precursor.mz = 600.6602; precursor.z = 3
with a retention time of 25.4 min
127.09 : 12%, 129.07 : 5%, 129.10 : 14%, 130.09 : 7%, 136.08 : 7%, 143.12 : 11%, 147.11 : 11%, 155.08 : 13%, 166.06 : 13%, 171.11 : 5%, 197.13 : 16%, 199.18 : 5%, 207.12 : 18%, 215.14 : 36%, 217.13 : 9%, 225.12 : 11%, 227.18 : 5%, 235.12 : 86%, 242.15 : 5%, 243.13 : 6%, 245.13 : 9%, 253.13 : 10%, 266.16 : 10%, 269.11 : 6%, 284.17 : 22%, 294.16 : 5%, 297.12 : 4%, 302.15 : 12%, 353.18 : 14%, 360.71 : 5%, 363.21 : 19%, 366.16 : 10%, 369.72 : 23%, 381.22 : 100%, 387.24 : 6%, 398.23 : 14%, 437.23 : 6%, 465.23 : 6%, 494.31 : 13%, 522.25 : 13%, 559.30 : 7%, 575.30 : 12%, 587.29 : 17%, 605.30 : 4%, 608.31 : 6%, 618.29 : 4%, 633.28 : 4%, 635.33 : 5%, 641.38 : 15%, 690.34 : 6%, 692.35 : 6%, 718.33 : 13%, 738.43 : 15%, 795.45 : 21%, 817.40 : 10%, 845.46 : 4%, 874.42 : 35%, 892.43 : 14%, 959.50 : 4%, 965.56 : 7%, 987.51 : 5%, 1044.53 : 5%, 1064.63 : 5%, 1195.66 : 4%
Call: ELQPHMVGIGPFIPHK - 99%
Chemical formula: C84H130N22O20S | Precursor error: +2.0 ppm | Explained intensity: 83% | Backbone bonds with an ion: 12 of 15 | Source protein: Radical SAM domain protein (Cthe_1839, A3DGI1) | Residues: 227-242 | Precursor neutral mass: 1798.959 Da
Assigned peaks:
m/z 127.09: int. GP-CO
m/z 129.10: y1-H2O
m/z 130.09: y1-NH3
m/z 143.12: int. GI-CO
m/z 147.11: y1
m/z 155.08: int. GP
m/z 171.11: int. GI
m/z 207.12: int. PH-CO
m/z 215.14: a2
m/z 217.13: int. PF-CO
m/z 225.12: b2-H2O
m/z 235.12: int. PH
m/z 242.15: int. LQ
m/z 243.13: b2
m/z 245.13: int. PF
m/z 266.16: y2-H2O
m/z 269.11: int. HM
m/z 284.17: y2
m/z 302.15: int. GPF
m/z 353.18: b3-H2O
m/z 363.21: y3-H2O
m/z 366.16: int. PHM
m/z 369.72: y6(2+)
m/z 381.22: y3
m/z 398.23: y7(2+)
m/z 465.23: int. PHMV
m/z 494.31: y4
m/z 522.25: int. PHMVG
m/z 587.29: b5-H2O
m/z 605.30: b5
m/z 635.33: int. PHMVGI
m/z 641.38: y5
m/z 718.33: b6-H2O
m/z 738.43: y6
m/z 795.45: y7
m/z 817.40: b7-H2O
m/z 874.42: b8-H2O
m/z 892.43: b8
m/z 965.56: y9
m/z 987.51: b9-H2O
m/z 1044.53: b10-H2O
m/z 1064.63: y10
m/z 1195.66: y11

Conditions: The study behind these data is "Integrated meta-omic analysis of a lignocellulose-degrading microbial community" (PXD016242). Peptides were generated by digestion with trypsin. For these measurements the instrument was Q Exactive and fragmentation was done by HCD.